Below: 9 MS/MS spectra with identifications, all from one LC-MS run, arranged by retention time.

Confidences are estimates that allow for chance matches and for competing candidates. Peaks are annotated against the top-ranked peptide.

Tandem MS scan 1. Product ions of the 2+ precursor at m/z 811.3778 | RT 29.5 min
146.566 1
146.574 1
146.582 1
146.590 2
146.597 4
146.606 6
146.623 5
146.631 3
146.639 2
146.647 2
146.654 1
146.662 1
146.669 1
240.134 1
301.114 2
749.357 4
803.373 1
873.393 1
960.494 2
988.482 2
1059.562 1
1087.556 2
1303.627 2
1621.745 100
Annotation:
* 873.39 = y9
* 749.36 = b6
* 988.48 = b9
* 1087.56 = b10
* 1303.63 = b12
* 301.11 = y3-18
* 960.49 = a9
* 1059.56 = a10
* 1621.75 = precursor
Match: GRDKYEPAAVSEQGD (90%)
Elemental formula: C67H104N20O27
Precursor mass error: +1.9 ppm
Bond coverage: 4 of 14
Neutral mass: 1620.741 Da

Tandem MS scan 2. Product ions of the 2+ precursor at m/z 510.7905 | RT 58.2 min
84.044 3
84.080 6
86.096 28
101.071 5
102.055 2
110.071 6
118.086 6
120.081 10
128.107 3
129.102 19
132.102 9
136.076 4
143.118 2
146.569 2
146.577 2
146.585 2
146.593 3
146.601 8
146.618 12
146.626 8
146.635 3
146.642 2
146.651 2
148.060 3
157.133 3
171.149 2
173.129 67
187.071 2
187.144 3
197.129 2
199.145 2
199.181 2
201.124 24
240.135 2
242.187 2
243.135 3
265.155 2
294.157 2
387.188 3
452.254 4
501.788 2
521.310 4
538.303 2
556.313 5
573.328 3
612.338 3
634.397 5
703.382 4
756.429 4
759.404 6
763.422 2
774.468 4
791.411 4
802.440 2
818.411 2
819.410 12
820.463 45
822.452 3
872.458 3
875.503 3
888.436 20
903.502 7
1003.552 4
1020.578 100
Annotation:
* 118.09 = y1
* 265.16 = y2
* 521.31 = y4
* 634.40 = y5
* 820.46 = y7
* 201.12 = b2
* 387.19 = b4
* 756.43 = b7
* 903.50 = b8
* 452.25 = b8^2+
* 802.44 = y7-18
* 240.14 = b3-18
* 173.13 = a2
* 875.50 = a8
* 501.79 = precursor-18^2+
* 1020.58 = precursor
* 187.07 = int GE
* 242.19 = int IK
* 243.14 = int EI
* 84.04 = immonium E-18
* 84.08 = immonium K-17
* 86.10 = immonium L/I
* 101.07 = immonium Q
* 102.06 = immonium E
* 120.08 = immonium F
Match: TVGEIKQFV (99%)
Elemental formula: C47H77N11O14
Precursor mass error: +1.3 ppm
Bond coverage: 5 of 8
Neutral mass: 1019.566 Da

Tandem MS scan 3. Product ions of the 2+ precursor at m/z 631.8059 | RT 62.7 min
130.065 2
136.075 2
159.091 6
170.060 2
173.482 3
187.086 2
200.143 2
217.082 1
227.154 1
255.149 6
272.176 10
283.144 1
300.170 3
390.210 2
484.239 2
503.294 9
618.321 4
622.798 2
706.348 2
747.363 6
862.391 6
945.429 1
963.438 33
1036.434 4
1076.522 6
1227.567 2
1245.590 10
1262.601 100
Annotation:
* 503.29 = y4
* 618.32 = y5
* 747.36 = y6
* 862.39 = y7
* 963.44 = y8
* 1076.52 = y9
* 300.17 = b2
* 945.43 = y8-18
* 272.18 = a2
* 622.80 = precursor-18^2+
* 1262.60 = precursor
* 159.09 = immonium W
Match: WLTDEDTRNL (99%)
Elemental formula: C54H83N15O20
Precursor mass error: +2.7 ppm
Bond coverage: 6 of 9
Neutral mass: 1261.597 Da

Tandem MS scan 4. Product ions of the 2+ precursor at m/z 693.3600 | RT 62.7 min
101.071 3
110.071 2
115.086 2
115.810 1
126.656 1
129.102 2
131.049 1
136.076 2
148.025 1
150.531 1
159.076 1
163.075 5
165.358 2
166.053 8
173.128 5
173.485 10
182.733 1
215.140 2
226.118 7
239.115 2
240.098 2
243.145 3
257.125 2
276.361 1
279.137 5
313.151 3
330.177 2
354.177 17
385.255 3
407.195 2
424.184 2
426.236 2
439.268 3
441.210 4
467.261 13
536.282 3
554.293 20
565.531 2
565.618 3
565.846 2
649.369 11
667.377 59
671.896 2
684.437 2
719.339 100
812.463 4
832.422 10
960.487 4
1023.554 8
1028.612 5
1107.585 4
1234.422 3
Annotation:
* 166.05 = y1
* 279.14 = y2
* 407.20 = y3
* 719.34 = y6
* 832.42 = y7
* 960.49 = y8
* 426.24 = b4
* 554.29 = b5
* 667.38 = b6
* 1107.59 = b10
* 215.14 = y2-64
* 536.28 = b5-18
* 649.37 = b6-18
* 173.13 = a2
* 226.12 = int PQ
* 257.13 = int QQ
* 313.15 = int PSQ
* 354.18 = int PQQ
* 441.21 = int PSQQ
* 467.26 = int LPQQ
* 101.07 = immonium Q
Match: SLPQQLPSQQLM(ox) (99%)
Elemental formula: C59H100N16O20S
Precursor mass error: +2.4 ppm
Bond coverage: 6 of 11
Neutral mass: 1384.705 Da

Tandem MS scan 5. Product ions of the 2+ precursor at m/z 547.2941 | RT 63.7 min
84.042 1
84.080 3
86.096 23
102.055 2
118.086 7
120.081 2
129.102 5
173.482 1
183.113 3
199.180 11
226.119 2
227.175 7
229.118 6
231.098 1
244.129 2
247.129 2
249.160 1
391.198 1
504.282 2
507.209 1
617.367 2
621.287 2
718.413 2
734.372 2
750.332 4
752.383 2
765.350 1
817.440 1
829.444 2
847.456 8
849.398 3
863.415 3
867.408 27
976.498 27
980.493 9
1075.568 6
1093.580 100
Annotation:
* 118.09 = y1
* 247.13 = y2
* 752.38 = y6
* 867.41 = y7
* 980.49 = y8
* 227.18 = b2
* 617.37 = b5
* 718.41 = b6
* 847.46 = b7
* 976.50 = b8
* 229.12 = y2-18
* 734.37 = y6-18
* 849.40 = y7-18
* 829.44 = b7-18
* 199.18 = a2
* 1093.58 = precursor
* 231.10 = int TE
* 244.13 = int DK
* 391.20 = int DKF
* 504.28 = int LDKF
* 507.21 = int FTEE
* 84.08 = immonium K-17
* 86.10 = immonium L/I
* 102.06 = immonium E
* 120.08 = immonium F
Match: ILDKFTEEV (99%)
Elemental formula: C50H80N10O17
Precursor mass error: +3.1 ppm
Bond coverage: 7 of 8
Neutral mass: 1092.574 Da

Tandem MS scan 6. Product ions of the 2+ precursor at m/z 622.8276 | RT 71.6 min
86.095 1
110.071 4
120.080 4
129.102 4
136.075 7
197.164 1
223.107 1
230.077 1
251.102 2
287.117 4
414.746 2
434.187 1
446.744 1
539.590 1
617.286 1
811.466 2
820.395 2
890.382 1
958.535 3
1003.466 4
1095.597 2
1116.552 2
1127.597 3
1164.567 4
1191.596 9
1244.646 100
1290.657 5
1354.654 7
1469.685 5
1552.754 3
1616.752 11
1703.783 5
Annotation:
* 287.12 = y2
* 434.19 = y3
* 890.38 = y7
* 1003.47 = y8
* 1116.55 = y9
* 811.47 = b7
* 958.54 = b8
* 1095.60 = b9
* 1244.65 = precursor
* 86.10 = immonium L/I
* 110.07 = immonium H
* 120.08 = immonium F
Match: KLLNDNIFHM (90%)
Elemental formula: C56H89N15O15S
Precursor mass error: +1.9 ppm
Bond coverage: 6 of 9
Neutral mass: 1243.641 Da

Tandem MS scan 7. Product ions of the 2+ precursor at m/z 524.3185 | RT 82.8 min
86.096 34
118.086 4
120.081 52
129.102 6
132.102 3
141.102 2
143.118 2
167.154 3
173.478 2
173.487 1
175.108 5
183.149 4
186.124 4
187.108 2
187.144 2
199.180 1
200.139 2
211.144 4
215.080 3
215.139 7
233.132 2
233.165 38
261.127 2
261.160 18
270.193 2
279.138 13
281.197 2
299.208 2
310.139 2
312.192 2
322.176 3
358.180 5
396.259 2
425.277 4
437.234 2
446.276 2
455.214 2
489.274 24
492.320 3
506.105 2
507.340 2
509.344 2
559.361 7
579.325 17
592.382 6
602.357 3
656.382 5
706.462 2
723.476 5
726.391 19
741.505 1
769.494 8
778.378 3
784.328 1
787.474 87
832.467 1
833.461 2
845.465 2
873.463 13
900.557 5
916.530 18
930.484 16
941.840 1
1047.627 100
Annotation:
* 132.10 = y1
* 279.14 = y2
* 489.27 = y4
* 602.36 = y5
* 787.47 = y7
* 900.56 = y8
* 261.16 = b2
* 446.28 = b4
* 559.36 = b5
* 769.49 = b7
* 916.53 = b8
* 215.14 = y2-64
* 261.13 = y2-18
* 425.28 = y4-64
* 723.48 = y7-64
* 233.17 = a2
* 741.51 = a7
* 492.32 = precursor-64^2+
* 1047.63 = precursor
* 183.15 = int IP-28
* 186.12 = int GK
* 211.14 = int IP
* 299.21 = int IGK
* 358.18 = int PIM(ox)
* 396.26 = int GKIP
* 86.10 = immonium L/I
* 120.08 = immonium F
Match: FIGKIPIM(ox)L (99%)
Elemental formula: C51H86N10O11S
Precursor mass error: +2.5 ppm
Bond coverage: 6 of 8
Neutral mass: 1046.622 Da

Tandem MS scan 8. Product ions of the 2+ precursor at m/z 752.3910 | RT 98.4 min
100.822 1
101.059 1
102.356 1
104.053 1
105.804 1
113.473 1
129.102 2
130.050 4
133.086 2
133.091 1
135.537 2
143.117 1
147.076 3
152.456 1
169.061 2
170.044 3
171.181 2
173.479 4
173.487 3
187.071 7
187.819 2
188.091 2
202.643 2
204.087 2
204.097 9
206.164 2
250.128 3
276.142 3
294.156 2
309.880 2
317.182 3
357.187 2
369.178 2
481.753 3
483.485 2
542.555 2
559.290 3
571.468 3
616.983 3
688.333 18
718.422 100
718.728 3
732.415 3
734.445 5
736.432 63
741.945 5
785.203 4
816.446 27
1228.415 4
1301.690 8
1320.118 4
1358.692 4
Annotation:
* 147.08 = y1
* 204.10 = y2
* 317.18 = y3
* 816.45 = y8
* 559.29 = b6
* 688.33 = b7
* 130.05 = y1-17
* 187.07 = y2-17
* 143.12 = a2
* 104.05 = immonium M
Match: GLMGSLEPTTSLLGQ (90%)
Elemental formula: C64H110N16O23S
Precursor mass error: +1.6 ppm
Bond coverage: 5 of 14
Neutral mass: 1502.767 Da

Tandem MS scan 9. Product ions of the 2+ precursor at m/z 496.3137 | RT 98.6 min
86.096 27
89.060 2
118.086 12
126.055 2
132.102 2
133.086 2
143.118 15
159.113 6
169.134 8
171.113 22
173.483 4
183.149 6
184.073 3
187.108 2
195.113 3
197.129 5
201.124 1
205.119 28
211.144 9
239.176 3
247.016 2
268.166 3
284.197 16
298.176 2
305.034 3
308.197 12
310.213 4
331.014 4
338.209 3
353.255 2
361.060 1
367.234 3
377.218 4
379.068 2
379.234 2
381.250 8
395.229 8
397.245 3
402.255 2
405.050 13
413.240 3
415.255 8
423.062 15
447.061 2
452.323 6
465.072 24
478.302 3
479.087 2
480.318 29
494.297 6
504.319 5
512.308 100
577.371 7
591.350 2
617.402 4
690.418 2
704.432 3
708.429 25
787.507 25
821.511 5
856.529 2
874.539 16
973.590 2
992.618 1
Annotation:
* 118.09 = y1
* 494.30 = y4
* 298.18 = y5^2+
* 708.43 = y6
* 821.51 = y7
* 171.11 = b2
* 284.20 = b3
* 874.54 = b8
* 690.42 = y6-18
* 402.26 = y7-18^2+
* 480.32 = b5-18
* 856.53 = b8-18
* 143.12 = a2
* 377.22 = int TKF
* 86.10 = immonium L/I
Match: LGLLTTKFV (85%); other (15%)
Elemental formula: C48H82N10O12
Precursor mass error: +1.5 ppm
Bond coverage: 5 of 8
Neutral mass: 990.613 Da

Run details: Source organism: Homo sapiens. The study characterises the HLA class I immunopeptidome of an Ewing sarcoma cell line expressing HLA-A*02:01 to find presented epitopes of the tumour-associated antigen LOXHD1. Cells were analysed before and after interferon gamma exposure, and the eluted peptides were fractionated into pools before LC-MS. Conditions of this sample: run type: fraction series; strain: SK-N-MC expressing HLA-A*02:01; material: cells; health: Ewing sarcoma; treatment: untreated; extract: HLA class I peptides (bb7.2 immunoprecipitation); fraction: 10. The peptides were measured without protease digestion. Source instrument: Orbitrap Fusion.